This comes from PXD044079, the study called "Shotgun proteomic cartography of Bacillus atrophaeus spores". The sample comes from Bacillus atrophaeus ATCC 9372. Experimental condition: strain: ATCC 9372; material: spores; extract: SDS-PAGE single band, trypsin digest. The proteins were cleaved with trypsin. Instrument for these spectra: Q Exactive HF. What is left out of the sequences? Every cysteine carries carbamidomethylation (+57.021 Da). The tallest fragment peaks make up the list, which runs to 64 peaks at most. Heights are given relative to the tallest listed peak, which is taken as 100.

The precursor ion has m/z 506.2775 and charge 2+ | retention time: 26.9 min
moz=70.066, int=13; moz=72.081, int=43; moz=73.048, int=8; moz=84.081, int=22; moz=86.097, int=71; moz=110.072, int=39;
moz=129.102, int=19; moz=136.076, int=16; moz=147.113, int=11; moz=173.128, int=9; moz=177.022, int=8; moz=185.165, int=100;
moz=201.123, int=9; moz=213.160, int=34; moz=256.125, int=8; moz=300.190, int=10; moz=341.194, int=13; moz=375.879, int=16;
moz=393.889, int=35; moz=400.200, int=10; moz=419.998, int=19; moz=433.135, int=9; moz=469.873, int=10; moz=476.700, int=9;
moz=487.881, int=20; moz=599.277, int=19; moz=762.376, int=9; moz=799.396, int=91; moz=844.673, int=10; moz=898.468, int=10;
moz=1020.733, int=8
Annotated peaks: 147.113: y1 | 341.194: y3 | 599.277: y5 | 799.396: y7 | 400.200: y7 2+ | 898.468: y8 | 213.160: b2 | 300.190: b3 | 129.102: y1-H2O | 185.165: a2 | 173.128: int SI-CO | 201.123: int SI | 72.081: immonium V | 84.081: immonium K-NH3 | 86.097: immonium L/I | 110.072: immonium H
Likeliest peptide: LVSIEEHGK (prob. 99%)
Molecular formula: C44H74N12O15
Mass error: +0.8 ppm
Matched intensity: 72%
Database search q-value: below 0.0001
Source protein: Nicotinate phosphoribosyltransferase (BATR1942_13725, A0ABM5M0H2)
Location: 334-342
Organism: Bacillus atrophaeus
Neutral mass: 1010.540 Da
Order not shown by the fragments: H7-G8